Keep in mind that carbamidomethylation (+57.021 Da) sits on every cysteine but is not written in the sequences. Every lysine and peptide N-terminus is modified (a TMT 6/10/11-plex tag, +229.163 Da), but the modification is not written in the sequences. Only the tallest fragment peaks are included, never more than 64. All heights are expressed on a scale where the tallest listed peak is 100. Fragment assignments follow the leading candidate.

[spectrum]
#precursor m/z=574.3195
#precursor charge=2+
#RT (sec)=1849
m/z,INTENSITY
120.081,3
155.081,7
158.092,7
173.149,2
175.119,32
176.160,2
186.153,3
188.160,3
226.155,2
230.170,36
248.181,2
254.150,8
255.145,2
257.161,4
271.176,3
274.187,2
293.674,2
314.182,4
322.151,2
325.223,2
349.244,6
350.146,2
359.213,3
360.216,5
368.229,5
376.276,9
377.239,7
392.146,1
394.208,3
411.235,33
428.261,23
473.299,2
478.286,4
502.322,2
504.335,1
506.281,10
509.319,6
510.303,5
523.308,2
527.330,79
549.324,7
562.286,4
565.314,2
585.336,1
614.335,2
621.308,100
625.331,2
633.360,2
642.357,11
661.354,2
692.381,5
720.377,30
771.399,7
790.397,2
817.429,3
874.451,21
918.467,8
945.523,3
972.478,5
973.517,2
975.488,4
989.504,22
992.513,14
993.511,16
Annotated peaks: {"175.119": "y1", "274.187": "y2", "428.261": "y4", "527.330": "y5", "642.357": "y6", "771.399": "y7", "377.239": "b1", "506.281": "b2", "621.308": "b3", "720.377": "b4", "817.429": "b5", "874.451": "b6", "973.517": "b7", "158.092": "y1-NH3", "257.161": "y2-NH3", "314.182": "y3-NH3", "411.235": "y4-NH3", "510.303": "y5-NH3", "625.331": "y6-NH3", "349.244": "a1", "478.286": "a2", "692.381": "a4", "945.523": "a7", "565.314": "precursor-H2O 2+", "155.081": "internal PG", "254.150": "internal VPG", "120.081": "imm. F", "230.170": "intact tag"}
ID: FEDVPGVR (99%)
Molecular formula: C49[13C]4H83N12[15N]O15
Precursor error: +0.7 ppm
Explained intensity: 75%
Stretches of unproven order: none

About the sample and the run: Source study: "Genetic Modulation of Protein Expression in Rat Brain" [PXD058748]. Material from Rattus norvegicus was analysed. Whole brain lysed in urea, Lys-C and trypsin digestion, 11-plex or 16-plex TMT labelling, offline basic reversed-phase fractionation, acidic LC-MS/MS on Orbitrap Fusion. Protease used: trypsin. Mass spectrometer Orbitrap Fusion, fragmentation HCD.